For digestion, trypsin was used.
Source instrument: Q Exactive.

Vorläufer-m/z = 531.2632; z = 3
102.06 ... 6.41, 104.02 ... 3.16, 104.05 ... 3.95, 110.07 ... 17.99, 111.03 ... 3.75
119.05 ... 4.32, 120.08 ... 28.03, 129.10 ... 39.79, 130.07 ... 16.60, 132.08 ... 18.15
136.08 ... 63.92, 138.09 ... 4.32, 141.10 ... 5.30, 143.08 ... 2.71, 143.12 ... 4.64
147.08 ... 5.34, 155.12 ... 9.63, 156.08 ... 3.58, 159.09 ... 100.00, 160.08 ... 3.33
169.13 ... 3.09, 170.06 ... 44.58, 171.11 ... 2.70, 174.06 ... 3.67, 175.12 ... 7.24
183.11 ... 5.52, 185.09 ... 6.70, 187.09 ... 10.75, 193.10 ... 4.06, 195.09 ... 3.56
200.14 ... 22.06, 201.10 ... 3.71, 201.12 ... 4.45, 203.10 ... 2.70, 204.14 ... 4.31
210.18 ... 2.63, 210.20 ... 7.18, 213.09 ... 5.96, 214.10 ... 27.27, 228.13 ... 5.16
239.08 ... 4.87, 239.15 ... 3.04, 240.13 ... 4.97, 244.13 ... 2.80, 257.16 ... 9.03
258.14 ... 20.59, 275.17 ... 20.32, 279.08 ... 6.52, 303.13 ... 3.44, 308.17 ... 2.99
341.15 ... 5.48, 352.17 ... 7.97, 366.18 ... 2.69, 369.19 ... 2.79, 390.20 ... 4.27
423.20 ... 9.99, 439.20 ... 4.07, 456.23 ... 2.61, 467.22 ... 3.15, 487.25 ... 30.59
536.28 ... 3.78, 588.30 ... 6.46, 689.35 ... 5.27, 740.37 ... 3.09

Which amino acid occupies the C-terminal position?
Lysine (K)

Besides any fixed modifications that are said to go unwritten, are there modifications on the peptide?
No, nothing to report.

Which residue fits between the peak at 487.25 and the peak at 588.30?
The residue mass of threonine (T) is 101.05, which matches the gap of 101.05.

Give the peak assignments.
y2 (275.17), y2++ (138.09), y3 (390.20), y4 (487.25), y4++ (244.13), y5 (588.30), y6 (689.35), b3 (366.18), b4 (423.20), b5 (536.28), b7 (740.37), y1-H2O (129.10), y2-H2O (257.16), y2-NH3 (258.14), y3-NH3++ (187.09), a2 (201.12), int. HGI (308.17), int. PDQ (341.15), imm H (110.07), imm F (120.08), imm Y (136.08)

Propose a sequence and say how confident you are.
LDHGIFGYTTPDQK
How sure: 99%

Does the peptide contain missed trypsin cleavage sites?
Count: 0.

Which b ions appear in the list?
b3, b4, b5 and b7.

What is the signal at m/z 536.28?
At m/z 536.28: b5, corresponding to the first 5 residues (LDHGI), charge 1+.

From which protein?
Cystathionine beta-lyase PatB (patB, Q08432), residues 53 to 66.